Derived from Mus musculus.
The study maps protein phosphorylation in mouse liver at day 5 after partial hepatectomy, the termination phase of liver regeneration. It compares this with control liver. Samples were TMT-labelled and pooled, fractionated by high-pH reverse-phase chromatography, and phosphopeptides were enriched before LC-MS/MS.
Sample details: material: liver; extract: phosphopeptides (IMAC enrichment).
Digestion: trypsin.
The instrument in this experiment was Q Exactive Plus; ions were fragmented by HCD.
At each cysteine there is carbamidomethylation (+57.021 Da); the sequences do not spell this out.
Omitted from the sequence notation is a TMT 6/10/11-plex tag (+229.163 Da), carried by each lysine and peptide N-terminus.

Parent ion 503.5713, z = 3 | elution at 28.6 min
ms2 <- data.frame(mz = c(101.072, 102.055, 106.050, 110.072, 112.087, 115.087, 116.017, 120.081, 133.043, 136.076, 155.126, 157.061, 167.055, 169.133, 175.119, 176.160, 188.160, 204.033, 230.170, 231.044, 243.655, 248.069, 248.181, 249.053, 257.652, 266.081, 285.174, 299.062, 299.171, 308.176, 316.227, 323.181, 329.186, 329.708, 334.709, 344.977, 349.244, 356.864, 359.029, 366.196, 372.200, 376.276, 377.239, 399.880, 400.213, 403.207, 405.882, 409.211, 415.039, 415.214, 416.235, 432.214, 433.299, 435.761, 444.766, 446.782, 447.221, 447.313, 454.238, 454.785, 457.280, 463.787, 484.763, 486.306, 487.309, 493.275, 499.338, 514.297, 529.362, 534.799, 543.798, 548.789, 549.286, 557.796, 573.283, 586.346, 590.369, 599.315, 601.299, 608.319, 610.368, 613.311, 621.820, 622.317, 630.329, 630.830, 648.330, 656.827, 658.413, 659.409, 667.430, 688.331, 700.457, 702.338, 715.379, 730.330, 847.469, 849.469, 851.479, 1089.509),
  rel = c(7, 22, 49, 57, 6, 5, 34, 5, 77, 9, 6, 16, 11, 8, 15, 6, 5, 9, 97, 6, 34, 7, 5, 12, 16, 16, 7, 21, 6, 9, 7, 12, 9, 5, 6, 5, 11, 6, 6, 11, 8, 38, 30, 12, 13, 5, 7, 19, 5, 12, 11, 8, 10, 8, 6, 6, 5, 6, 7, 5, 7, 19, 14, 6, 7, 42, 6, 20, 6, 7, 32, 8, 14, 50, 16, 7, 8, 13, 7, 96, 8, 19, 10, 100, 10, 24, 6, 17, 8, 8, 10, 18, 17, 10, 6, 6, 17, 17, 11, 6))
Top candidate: FHTVRDEECS
Estimated probability: 0.99
PTMs: only the fixed ones
Molecular formula: C60[13C]4H98N17[15N]O22S
Theoretical neutral mass: 1507.6928 Da
Precursor error: -0.5 ppm
Intensity explained: 44%
Backbone bonds with an ion: 8 of 9
Measured neutral mass: 1507.692 Da
Cleavage: one end was not made by the enzyme
Order taken from the database: V4-R5
Interpreted peaks:
- 102.055: immonium E
- 106.050: y1
- 110.072: immonium H
- 112.087: immonium R-NH3
- 120.081: immonium F
- 133.043: immonium C(cam)
- 230.170: whole tag
- 248.069: y2-H2O
- 257.652: b2 2+
- 266.081: y2
- 299.171: b3-H2O 2+
- 308.176: b3 2+
- 349.244: a1
- 377.239: b1
- 435.761: b5 2+
- 484.763: b6-NH3 2+
- 486.306: a2
- 493.275: b6 2+
- 514.297: b2
- 548.789: b7-H2O 2+
- 549.286: b7-NH3 2+
- 557.796: b7 2+
- 613.311: b8-H2O 2+
- 622.317: b8 2+
- 702.338: b9 2+